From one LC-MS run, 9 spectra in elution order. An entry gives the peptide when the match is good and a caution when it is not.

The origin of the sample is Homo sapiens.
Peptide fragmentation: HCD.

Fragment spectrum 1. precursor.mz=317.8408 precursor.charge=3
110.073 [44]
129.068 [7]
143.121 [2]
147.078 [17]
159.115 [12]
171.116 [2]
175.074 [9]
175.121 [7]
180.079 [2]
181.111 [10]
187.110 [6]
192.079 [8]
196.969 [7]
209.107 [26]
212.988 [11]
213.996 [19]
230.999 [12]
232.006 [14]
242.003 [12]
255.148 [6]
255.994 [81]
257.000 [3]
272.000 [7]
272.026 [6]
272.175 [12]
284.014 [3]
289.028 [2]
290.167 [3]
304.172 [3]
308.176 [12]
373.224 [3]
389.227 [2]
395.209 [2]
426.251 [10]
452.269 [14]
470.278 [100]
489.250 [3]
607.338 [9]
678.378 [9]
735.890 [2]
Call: SSVAHPTPR (confident)
Molecular formula: C40H66N14O13 | Error: +7.5 ppm | Protein's organism: Homo sapiens
Fragment matches:
y1: 175.12
y2: 272.18
y3: 373.22
y4: 470.28
y5: 607.34
y5++: 304.17
y6: 678.38
y7++: 389.23
b2: 175.07
y2-NH3: 255.15
y4-H2O: 452.27
a2: 147.08
internal VA-CO: 143.12
internal SV-CO: 159.12
internal VA: 171.12
internal AH-CO: 181.11
internal SV: 187.11
internal AH: 209.11
internal VAH: 308.18
internal SVAH: 395.21
H immonium: 110.07

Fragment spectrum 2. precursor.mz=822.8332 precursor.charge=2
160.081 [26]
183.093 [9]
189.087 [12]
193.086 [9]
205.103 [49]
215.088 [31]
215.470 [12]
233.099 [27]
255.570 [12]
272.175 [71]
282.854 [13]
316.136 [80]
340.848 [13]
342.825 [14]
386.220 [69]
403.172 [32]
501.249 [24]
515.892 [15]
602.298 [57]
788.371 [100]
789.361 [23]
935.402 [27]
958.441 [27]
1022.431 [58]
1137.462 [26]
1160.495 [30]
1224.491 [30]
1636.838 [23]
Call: MTTSSDSM[Oxidation]GETDNPR (confident)
Molecular formula: C61H101N19O30S2 | Error: +7.0 ppm | Protein's organism: Homo sapiens
Fragment matches:
y2: 272.18
y3: 386.22
y4: 501.25
y5: 602.30
y7: 788.37
y8: 935.40
y9: 1022.43
y10: 1137.46
y11: 1224.49
b2: 233.10
y9-CH4SO: 958.44
y11-CH4SO: 1160.50
b2-H2O: 215.09
b3-H2O: 316.14
b4-H2O: 403.17
a2: 205.10
internal TS: 189.09

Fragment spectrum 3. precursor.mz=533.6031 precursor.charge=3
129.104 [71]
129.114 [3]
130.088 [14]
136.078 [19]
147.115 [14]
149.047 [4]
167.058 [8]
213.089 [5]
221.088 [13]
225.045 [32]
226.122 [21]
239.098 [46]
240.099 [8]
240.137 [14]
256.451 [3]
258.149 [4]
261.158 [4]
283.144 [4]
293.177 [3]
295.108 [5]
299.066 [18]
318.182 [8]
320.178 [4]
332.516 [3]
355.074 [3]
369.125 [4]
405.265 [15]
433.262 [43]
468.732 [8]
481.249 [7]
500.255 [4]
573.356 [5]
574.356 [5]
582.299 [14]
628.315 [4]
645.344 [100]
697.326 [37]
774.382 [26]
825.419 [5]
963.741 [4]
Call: RYLPDEKDTYGNK (confident)
Molecular formula: C70H107N19O24 | Error: +8.6 ppm | Protein's organism: Homo sapiens
Fragment matches:
y1: 147.12
y2: 261.16
y3: 318.18
y4: 481.25
y5: 582.30
y6: 697.33
y7: 825.42
b2: 320.18
b3: 433.26
b5: 645.34
b6: 774.38
y1-H2O: 129.10
y1-NH3: 130.09
y8-H2O++: 468.73
b5-NH3: 628.32
b8-H2O++: 500.26
a1: 129.11
a3: 405.27
internal PD: 213.09
internal EK-H2O: 240.14
internal EK: 258.15
Y immonium: 136.08

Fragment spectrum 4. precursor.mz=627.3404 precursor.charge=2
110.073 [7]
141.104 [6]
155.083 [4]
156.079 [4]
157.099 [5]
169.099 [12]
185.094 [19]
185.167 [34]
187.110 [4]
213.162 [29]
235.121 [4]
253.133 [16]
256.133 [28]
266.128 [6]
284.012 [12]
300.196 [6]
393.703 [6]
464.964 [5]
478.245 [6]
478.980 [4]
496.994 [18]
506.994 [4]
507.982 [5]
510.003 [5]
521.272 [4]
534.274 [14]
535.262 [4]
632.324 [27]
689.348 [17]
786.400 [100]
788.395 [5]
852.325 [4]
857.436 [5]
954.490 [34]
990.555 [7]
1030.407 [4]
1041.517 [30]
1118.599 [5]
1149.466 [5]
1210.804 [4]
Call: LVSPAPGPGPQPH (confident)
Molecular formula: C57H88N16O16 | Error: +7.8 ppm | Protein's organism: Homo sapiens
Fragment matches:
y1: 156.08
y2: 253.13
y4: 478.25
y6: 632.32
y7: 689.35
y8: 786.40
y8++: 393.70
y9: 857.44
y10: 954.49
y11: 1041.52
b2: 213.16
b3: 300.20
y2-H2O: 235.12
a2: 185.17
internal PA-CO: 141.10
internal PG: 155.08
internal SP-CO: 157.10
internal PA: 169.10
internal SP: 185.09
internal VS: 187.11
internal SPA: 256.13
internal PGPGPQ: 534.27
H immonium: 110.07

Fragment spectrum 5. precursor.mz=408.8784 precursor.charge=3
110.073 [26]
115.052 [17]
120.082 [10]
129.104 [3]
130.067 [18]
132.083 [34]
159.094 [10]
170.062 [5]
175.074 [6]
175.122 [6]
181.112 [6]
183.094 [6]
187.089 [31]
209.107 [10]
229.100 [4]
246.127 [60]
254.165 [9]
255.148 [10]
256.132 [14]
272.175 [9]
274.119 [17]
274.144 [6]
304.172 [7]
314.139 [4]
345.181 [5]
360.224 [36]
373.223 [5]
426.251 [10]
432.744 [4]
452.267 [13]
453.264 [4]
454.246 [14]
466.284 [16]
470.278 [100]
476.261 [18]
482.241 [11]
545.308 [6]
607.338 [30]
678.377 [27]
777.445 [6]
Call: SWSSVAHPTPR (confident)
Molecular formula: C54H81N17O16 | Error: +7.1 ppm | Protein's organism: Homo sapiens
Fragment matches:
y1: 175.12
y2: 272.18
y3: 373.22
y4: 470.28
y5: 607.34
y5++: 304.17
y6: 678.38
y7: 777.45
y8++: 432.74
y9++: 476.26
b2: 274.12
y2-H2O: 254.17
y2-NH3: 255.15
y4-H2O: 452.27
a2: 246.13
internal SS: 175.07
internal AH-CO: 181.11
internal AH: 209.11
internal SSV-H2O: 256.13
internal SSV: 274.14
internal SSVA: 345.18
H immonium: 110.07
W immonium: 159.09

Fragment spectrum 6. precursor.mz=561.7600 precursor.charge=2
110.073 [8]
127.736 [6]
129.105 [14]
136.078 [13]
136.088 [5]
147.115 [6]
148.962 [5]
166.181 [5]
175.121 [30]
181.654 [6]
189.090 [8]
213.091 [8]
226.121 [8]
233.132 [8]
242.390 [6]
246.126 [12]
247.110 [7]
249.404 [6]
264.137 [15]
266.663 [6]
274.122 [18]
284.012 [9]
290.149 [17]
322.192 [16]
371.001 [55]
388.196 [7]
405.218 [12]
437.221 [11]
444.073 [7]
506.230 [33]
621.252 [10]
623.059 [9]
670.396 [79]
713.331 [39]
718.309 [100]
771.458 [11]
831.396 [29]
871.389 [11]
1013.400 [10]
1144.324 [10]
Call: QYLPDTDDR (confident)
Molecular formula: C47H71N13O19 | Error: +5.8 ppm | Protein's organism: Homo sapiens
Fragment matches:
y1: 175.12
y2: 290.15
y4: 506.23
y5: 621.25
y6: 718.31
y7: 831.40
b3: 405.22
b2-H2O: 274.12
b3-NH3: 388.20
a2: 264.14
internal PD: 213.09
Y immonium: 136.08

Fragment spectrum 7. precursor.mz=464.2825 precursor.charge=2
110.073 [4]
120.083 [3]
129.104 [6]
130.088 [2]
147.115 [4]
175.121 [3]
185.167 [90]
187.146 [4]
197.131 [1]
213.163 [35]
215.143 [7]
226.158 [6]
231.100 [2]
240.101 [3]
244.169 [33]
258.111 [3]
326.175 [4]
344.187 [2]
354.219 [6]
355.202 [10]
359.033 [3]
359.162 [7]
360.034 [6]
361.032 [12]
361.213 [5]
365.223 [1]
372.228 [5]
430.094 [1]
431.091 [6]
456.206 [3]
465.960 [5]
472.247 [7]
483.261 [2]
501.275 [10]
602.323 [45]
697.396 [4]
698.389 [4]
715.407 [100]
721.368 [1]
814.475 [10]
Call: LVITEQPK (confident)
Molecular formula: C42H74N10O13 | Error: +7.3 ppm | Protein's organism: Homo sapiens
Fragment matches:
y1: 147.12
y2: 244.17
y3: 372.23
y4: 501.28
y5: 602.32
y6: 715.41
y7: 814.48
b2: 213.16
y1-H2O: 129.10
y1-NH3: 130.09
y2-H2O: 226.16
y3-H2O: 354.22
y3-NH3: 355.20
y4-H2O: 483.26
y6-H2O: 697.40
a2: 185.17
internal IT-CO: 187.15
internal IT-H2O: 197.13
internal IT: 215.14
internal TE: 231.10
internal EQ-H2O: 240.10
internal EQ: 258.11
internal ITE-H2O: 326.18
internal ITE: 344.19
internal TEQ: 359.16
internal ITEQ: 472.25

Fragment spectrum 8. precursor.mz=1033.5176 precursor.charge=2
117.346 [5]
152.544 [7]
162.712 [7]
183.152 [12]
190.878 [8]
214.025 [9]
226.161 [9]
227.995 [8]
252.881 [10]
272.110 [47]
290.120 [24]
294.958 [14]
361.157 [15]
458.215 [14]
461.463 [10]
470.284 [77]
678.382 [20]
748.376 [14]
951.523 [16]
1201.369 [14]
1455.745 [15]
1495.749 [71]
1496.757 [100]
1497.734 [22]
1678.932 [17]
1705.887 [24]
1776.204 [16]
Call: ASMAPLPSSSWSSVAHPTPR (possible)
Fragment matches:
y6: 678.38
y14: 1495.75
y14++: 748.38
y16: 1705.89
b3: 290.12
b4: 361.16
b5: 458.22
b3-H2O: 272.11
y14 iso1: 1496.76

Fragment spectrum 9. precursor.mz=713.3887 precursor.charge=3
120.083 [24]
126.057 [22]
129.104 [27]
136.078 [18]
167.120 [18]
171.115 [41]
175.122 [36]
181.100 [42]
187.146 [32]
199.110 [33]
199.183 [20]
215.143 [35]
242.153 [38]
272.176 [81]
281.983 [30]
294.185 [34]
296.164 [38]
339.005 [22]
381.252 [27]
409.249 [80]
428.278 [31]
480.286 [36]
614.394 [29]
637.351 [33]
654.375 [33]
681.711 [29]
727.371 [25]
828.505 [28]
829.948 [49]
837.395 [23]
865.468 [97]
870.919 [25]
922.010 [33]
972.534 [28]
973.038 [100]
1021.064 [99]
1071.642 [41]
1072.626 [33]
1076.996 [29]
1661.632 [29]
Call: PPTLASQSAGITVNFPERPR (probable)
Molecular formula: C94H152N28O29 | Error: +7.6 ppm | Protein's organism: Homo sapiens
Fragment matches:
y1: 175.12
y2: 272.18
y3: 428.28
y5: 654.38
y15++: 829.95
y16++: 865.47
y17++: 922.01
y18++: 972.53
y19++: 1021.06
b3: 296.16
b4: 409.25
b5: 480.29
y5-NH3: 637.35
a2: 167.12
internal GI: 171.12
internal PT-H2O: 181.10
internal TL-CO: 187.15
internal PT: 199.11
internal TL: 215.14
internal AGI: 242.15
F immonium: 120.08